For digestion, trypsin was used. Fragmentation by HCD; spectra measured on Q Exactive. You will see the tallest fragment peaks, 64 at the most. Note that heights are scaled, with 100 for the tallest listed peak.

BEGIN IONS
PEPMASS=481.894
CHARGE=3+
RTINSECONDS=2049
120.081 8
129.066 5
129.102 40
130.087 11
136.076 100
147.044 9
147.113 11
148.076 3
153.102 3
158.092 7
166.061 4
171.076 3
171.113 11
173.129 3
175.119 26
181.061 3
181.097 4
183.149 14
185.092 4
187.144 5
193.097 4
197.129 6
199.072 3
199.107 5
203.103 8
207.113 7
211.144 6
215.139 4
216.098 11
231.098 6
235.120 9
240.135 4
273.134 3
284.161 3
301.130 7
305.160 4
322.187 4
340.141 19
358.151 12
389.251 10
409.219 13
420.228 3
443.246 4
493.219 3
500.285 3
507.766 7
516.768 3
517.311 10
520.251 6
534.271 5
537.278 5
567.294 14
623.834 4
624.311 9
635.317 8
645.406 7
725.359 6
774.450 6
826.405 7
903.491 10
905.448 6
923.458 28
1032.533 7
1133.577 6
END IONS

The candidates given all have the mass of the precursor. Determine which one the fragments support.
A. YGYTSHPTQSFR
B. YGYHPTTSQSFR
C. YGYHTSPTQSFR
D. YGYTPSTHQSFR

B, i.e. YGYHPTTSQSFR. Count the b and y ions that match: 4 for A, 8 for B, 5 for C and 4 for D.

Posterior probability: 0.98
Peak assignments: 136.08: imm Y, 923.46: y8, 175.12: y1, 409.22: y3, 358.15: internal GYH, 624.31: y5, 120.08: imm F, 158.09: y1-NH3, 826.41: y7, 905.45: y8-H2O, 725.36: y6, 520.25: y4-NH3, 537.28: y4, 193.10: a2, 305.16: y2-NH3, 322.19: y2